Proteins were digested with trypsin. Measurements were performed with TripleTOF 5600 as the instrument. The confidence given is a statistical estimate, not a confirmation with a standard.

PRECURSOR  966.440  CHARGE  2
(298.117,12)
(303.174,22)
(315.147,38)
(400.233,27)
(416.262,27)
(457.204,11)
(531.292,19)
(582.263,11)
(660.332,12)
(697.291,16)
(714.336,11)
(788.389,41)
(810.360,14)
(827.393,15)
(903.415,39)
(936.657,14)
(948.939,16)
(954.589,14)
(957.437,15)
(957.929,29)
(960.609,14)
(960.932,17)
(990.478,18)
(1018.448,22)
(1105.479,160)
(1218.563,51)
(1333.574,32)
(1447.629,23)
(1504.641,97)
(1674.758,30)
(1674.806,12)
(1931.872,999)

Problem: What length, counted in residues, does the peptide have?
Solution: Length: 17 residues.

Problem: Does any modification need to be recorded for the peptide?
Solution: Yes, specifically deamidation on Q13.

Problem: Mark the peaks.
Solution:
303.17: y2
315.15: b3
416.26: y3
531.29: y4
582.26: b6-NH3
660.33: y5
697.29: b7-NH3
788.39: y6
827.39: b8
903.42: y7
957.44: parent-H2O++
957.93: parent-NH3++
1018.45: y8
1105.48: y9
1218.56: y10
1333.57: y11
1447.63: y12
1504.64: y13
1674.76: y15
1931.87: parent

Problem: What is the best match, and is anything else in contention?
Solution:
  WAGLGNDISDDQQ[Deamidated]DIQR | 0.95

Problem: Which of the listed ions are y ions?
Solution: y2, y3, y4, y5, y6, y7, y8, y9, y10, y11, y12, y13 and y15.

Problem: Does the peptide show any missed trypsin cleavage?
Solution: Zero missed sites.